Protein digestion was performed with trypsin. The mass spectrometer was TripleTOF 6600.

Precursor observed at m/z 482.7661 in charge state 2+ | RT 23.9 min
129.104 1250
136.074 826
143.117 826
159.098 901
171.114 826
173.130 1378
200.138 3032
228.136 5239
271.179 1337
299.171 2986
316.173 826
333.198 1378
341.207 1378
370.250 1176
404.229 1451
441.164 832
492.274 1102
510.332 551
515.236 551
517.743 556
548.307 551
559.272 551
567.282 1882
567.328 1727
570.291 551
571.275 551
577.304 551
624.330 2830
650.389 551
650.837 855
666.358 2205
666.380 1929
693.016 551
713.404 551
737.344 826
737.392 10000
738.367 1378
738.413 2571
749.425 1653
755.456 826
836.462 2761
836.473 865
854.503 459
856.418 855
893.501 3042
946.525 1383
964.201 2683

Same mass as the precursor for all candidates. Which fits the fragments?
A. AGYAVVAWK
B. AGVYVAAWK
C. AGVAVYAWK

Option C. Matches among the b and y ions: 4 for A, 6 for B and 9 for C.

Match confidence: 99%
Annotation:
y2	333.20
y3	404.23
y4	567.28
y5	666.36
y6	737.39
y7	836.46
y8	893.50
b3	228.14
b4	299.17
a3	200.14
internal VA-CO	143.12
internal VA	171.11
Imm-Y	136.07